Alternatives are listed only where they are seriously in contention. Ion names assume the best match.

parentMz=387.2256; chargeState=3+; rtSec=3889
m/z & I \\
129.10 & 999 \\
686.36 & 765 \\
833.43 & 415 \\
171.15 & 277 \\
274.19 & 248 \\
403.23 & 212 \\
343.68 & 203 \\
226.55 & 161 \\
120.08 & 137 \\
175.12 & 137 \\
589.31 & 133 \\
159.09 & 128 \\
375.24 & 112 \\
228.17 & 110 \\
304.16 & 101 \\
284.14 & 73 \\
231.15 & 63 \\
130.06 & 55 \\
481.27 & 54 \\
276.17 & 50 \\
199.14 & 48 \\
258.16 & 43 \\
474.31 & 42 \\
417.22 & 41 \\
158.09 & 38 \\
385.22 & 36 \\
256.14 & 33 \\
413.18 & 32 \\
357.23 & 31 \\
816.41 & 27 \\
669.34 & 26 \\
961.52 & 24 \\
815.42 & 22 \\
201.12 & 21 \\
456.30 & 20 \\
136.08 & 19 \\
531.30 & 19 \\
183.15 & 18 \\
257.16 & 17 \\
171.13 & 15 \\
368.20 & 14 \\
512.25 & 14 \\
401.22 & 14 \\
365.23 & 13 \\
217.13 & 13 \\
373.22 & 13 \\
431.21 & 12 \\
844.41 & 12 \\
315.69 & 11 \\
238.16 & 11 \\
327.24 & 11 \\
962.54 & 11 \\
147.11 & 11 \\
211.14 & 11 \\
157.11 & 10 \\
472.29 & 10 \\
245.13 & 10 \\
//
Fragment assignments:
y1: 175.12
y2: 274.19
y3: 403.23
y4: 589.31
y5: 686.36
y5++: 343.68
y6: 833.43
y6++: 417.22
y7: 961.52
y7++: 481.27
b2: 199.14
b3: 327.24
b4: 474.31
y1-NH3: 158.09
y2-NH3: 257.16
y3-H2O: 385.22
y6-H2O: 815.42
y6-NH3: 816.41
b4-H2O: 456.30
a2: 171.15
FP-CO internal: 217.13
VK internal: 228.17
FP internal: 245.13
PW-CO internal: 256.14
KF internal: 276.17
PW internal: 284.14
VKF internal: 375.24
PWE internal: 413.18
FPW internal: 431.21
VKFP internal: 472.29
PWEV internal: 512.25
immonium F: 120.08
immonium W: 159.09
Top hit: VVKFPWEVR (high)
Chemical formula: C57H86N14O12 | Calculated mass: 1158.6550 Da | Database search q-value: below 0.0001 | Measured neutral mass: 1158.655 Da | Order taken from the database: none

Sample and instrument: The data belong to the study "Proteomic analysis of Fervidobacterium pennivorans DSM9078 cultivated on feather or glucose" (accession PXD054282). The biological source of the sample is Fervidobacterium pennivorans DSM 9078. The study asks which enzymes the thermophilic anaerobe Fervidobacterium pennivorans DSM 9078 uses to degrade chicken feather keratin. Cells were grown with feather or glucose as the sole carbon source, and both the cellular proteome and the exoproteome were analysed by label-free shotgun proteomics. Experimental condition: strain: DSM 9078; genome: CP003260. Cleavage enzyme: trypsin. Instrument of acquisition: Orbitrap Exploris 480.